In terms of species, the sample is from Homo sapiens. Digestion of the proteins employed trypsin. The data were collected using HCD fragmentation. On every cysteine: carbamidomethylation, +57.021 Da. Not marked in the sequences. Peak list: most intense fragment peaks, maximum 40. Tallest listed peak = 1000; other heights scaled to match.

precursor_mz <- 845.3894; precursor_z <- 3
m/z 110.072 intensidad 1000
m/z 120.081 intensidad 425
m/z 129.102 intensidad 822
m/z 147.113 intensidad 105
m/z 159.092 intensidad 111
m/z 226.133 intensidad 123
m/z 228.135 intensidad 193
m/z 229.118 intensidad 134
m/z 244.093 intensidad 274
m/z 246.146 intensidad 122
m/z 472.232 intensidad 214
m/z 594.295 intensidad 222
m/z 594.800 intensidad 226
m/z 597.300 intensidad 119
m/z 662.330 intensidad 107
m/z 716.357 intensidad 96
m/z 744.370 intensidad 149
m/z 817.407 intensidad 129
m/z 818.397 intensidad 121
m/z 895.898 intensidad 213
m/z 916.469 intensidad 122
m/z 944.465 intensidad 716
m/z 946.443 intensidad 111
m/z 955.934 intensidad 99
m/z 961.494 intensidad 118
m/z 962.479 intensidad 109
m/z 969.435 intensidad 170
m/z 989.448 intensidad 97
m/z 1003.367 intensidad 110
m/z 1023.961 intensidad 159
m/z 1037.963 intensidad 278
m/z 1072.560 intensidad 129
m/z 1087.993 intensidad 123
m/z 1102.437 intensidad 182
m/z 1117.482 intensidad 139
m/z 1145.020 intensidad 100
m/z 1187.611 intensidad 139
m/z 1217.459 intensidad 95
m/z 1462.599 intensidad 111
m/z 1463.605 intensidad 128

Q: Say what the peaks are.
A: y2 = 246.146, y5 = 597.300, y6 = 744.370, y9 = 1117.482, y12 = 1462.599, b3 = 472.232, b5 = 716.357, b7 = 944.465, b8 = 1072.560, b9²⁺ = 594.295, b14²⁺ = 895.898, b15²⁺ = 969.435, b16²⁺ = 1037.963, b18²⁺ = 1145.020, y2-H2O = 228.135, y2-NH3 = 229.118, a7 = 916.469, int. DQ = 244.093, imm(H) = 110.072, imm(F) = 120.081, imm(W) = 159.092, b9²⁺ 13C = 594.800, y12 13C = 1463.605

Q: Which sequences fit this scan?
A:
- WERPFEVKDTEEEDFHVDQV: very strong

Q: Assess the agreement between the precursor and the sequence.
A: A theoretical m/z of 845.3872 puts the error at +2.6 ppm.

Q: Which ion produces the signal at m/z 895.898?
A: For m/z 895.898, the assignment is b14²⁺: the first 14 residues (WERPFEVKDTEEED), charge 2+.

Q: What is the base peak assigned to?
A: m/z 110.072 is assigned as imm(H), that is, the immonium ion of histidine.